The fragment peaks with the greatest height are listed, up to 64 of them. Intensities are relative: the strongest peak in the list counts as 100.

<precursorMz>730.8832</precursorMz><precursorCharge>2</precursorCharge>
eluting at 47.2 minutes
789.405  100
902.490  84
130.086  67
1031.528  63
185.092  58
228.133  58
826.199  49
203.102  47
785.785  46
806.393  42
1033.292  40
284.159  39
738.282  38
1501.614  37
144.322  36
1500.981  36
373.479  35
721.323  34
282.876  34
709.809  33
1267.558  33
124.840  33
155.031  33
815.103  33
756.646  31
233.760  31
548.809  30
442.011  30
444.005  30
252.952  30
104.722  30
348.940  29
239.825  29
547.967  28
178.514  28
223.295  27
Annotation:
y7 789.405
y8 +L 902.490
y9 +E 1031.528
b2 +TT 203.102
y1-NH3 130.086
b2-H2O 185.092
b3-H2O 284.159
Hits:
* TTVQELGQTENLK, highly likely
Mods: none
Molecular formula: C61H105N17O24
Bond coverage: 4 of 12
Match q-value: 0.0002
Observed mass: 1459.752 Da

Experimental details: Organism of origin: Sparus aurata. Sample conditions: material: skin mucus; treatment: hypoxia. The peptides come from proteins digested with trypsin. The spectra were recorded on Q Exactive.